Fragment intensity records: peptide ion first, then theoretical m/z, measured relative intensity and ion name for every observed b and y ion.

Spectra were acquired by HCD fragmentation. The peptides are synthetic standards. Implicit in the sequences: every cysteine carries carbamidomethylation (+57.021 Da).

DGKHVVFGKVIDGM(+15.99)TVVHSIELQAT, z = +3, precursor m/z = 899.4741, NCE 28
	120.066 33.3 (y1)
	191.103 41.7 (y2)
	301.151 41.7 (b3)
	319.161 25.0 (y3)
	432.245 12.5 (y4)
	438.210 16.7 (b4)
	484.769 25.0 (b9++)
	534.303 29.2 (b10++)
	537.278 50.0 (b5)
	590.846 29.2 (b11++)
	636.346 41.7 (b6)
	648.359 41.7 (b12++)
	750.387 12.5 (b14++)
	783.415 20.8 (b7)
	800.911 12.5 (b15++)
	815.411 12.5 (y15++)
	840.436 16.7 (b8)
	850.445 20.8 (b16++)
	899.980 100.0 (b17++)
	968.531 41.7 (b9)
	997.531 12.5 (y9)
	1012.025 16.7 (b19++)
	1068.567 25.0 (b20++)
	1133.089 87.5 (b21++)
	1189.630 75.0 (b22++)
	1253.660 33.3 (b23++)

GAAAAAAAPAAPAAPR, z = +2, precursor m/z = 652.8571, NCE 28
	200.103 8.0 (b3)
	271.140 14.0 (b4)
	272.172 3.0 (y2)
	342.177 21.0 (b5)
	375.716 3.0 (y8++)
	411.235 1.0 (y9++)
	413.214 27.0 (b6)
	484.251 35.0 (b7)
	511.299 9.0 (y5)
	555.289 17.0 (b8)
	582.336 2.0 (y6)
	653.373 6.0 (y7)
	750.426 100.0 (y8)
	794.416 1.0 (b11)
	821.463 29.0 (y9)
	892.500 25.0 (y10)
	963.537 16.0 (y11)
	1034.574 7.0 (y12)

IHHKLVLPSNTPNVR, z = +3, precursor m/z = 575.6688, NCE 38
	175.119 27.0 (y1)
	243.145 3.0 (y4++)
	251.150 40.0 (b2)
	258.656 2.0 (b4++)
	274.187 3.0 (y2)
	315.198 4.0 (b5++)
	364.732 8.0 (b6++)
	388.209 21.0 (b3)
	442.733 13.0 (y8++)
	485.283 50.0 (y4)
	516.304 12.0 (b4)
	586.331 14.0 (y5)
	629.388 14.0 (b5)
	700.374 29.0 (y6)
	728.457 16.0 (b6)
	787.406 48.0 (y7)
	841.541 3.0 (b7)
	884.458 100.0 (y8)
	997.543 4.0 (y9)
	1096.611 4.0 (y10)
	1209.695 5.0 (y11)

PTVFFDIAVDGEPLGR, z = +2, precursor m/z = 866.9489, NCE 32
	175.119 5.0 (y1)
	199.108 16.0 (b2)
	232.140 6.0 (y2)
	298.176 23.0 (b3)
	442.277 45.0 (y4)
	445.245 15.0 (b4)
	571.320 4.0 (y5)
	592.313 7.0 (b5)
	628.341 62.0 (y6)
	707.340 28.0 (b6)
	743.368 46.0 (y7)
	820.424 10.0 (b7)
	842.437 48.0 (y8)
	891.461 12.0 (b8)
	913.474 100.0 (y9)
	990.529 3.0 (b9)
	1026.558 41.0 (y10)
	1105.556 4.0 (b10)
	1141.585 58.0 (y11)
	1288.653 58.0 (y12)
	1291.620 2.0 (b12)
	1435.722 27.0 (y13)